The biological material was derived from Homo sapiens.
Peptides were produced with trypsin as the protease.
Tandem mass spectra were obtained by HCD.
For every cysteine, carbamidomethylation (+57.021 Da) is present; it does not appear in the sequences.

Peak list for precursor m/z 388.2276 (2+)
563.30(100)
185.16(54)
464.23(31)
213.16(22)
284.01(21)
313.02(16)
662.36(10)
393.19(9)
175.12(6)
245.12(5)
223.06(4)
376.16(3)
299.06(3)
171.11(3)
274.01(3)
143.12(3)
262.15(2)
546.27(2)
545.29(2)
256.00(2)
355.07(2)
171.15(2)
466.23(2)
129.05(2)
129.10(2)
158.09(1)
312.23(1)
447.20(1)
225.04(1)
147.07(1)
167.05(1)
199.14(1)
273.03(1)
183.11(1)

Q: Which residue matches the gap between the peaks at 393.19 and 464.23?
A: The gap equals 71.04 and corresponds to alanine (A), which has a residue mass of 71.04.

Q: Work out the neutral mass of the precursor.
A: 774.441 Da, calculated as (m/z − 1.00728) × 2.

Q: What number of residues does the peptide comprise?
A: It contains 7 residues.

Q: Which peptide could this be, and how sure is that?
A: LVVAMSR
Confidence in the match: almost certain, 99%

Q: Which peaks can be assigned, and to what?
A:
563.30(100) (y5)
185.16(54) (a2)
464.23(31) (y4)
213.16(22) (b2)
284.01(21) (none)
313.02(16) (none)
662.36(10) (y6)
393.19(9) (y3)
175.12(6) (y1)
245.12(5) (y2-NH3)
223.06(4) (none)
376.16(3) (y3-NH3)
299.06(3) (none)
171.11(3) (internal VA)
274.01(3) (none)
143.12(3) (internal VA-CO)
262.15(2) (y2)
546.27(2) (y5-NH3)
545.29(2) (y5-H2O)
256.00(2) (none)
355.07(2) (none)
171.15(2) (internal VV-CO)
466.23(2) (none)
129.05(2) (none)
129.10(2) (none)
158.09(1) (y1-NH3)
312.23(1) (b3)
447.20(1) (y4-NH3)
225.04(1) (none)
147.07(1) (none)
167.05(1) (none)
199.14(1) (internal VV)
273.03(1) (none)
183.11(1) (none)

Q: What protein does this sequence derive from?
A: RNA helicase aquarius (AQR, O60306), residues 1290 to 1296.